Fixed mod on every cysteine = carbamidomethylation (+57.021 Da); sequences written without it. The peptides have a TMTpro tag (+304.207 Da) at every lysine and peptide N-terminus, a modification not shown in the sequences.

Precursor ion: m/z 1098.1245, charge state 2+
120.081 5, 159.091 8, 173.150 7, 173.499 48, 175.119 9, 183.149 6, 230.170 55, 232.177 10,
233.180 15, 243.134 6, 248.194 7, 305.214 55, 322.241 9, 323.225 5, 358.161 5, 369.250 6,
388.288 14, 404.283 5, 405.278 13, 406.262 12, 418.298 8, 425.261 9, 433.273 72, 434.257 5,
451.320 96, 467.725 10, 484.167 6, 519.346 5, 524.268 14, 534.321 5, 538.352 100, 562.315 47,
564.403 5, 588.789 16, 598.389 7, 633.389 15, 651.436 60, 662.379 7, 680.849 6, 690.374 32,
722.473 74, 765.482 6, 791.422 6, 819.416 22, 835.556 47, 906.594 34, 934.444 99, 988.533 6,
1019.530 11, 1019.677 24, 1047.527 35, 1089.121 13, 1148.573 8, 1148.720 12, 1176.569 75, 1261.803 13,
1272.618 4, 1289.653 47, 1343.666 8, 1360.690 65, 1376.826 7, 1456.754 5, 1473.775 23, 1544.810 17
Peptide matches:
- QEQEDLELAIALSK (99%)
Theoretical neutral mass: 2194.2342 Da
Mass error: +0.1 ppm
Share of listed intensity explained: 78%
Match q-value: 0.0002
Neutral mass: 2194.234 Da
Assigned peaks: int LE 243.134; cleaved tag 305.214; int EDL 358.161; int LAIA 369.250; a1 405.278; b1 433.273; y1 451.320; a2 534.321; y2 538.352; b2 562.315; y3 651.436; a3 662.379; b3 690.374; y4 722.473; a4 791.422; b4 819.416; y5 835.556; y6 906.594; b5 934.444; a6 1019.530; y7 1019.677; b6 1047.527; precursor-H2O(2+) 1089.121; a7 1148.573; y8 1148.720; b7 1176.569; y9 1261.803; b8-NH3 1272.618; b8 1289.653; b9-NH3 1343.666; b9 1360.690; y10 1376.826; b10-NH3 1456.754; b10 1473.775; b11 1544.810

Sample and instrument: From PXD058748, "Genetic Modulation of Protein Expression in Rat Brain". The sample was taken from Rattus norvegicus. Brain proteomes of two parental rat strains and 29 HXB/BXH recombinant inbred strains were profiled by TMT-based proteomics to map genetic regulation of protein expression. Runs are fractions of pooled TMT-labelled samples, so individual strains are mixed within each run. Sample details: material: whole brain. For digestion, trypsin was used. Fragment spectra were generated by HCD and measured on Orbitrap Fusion.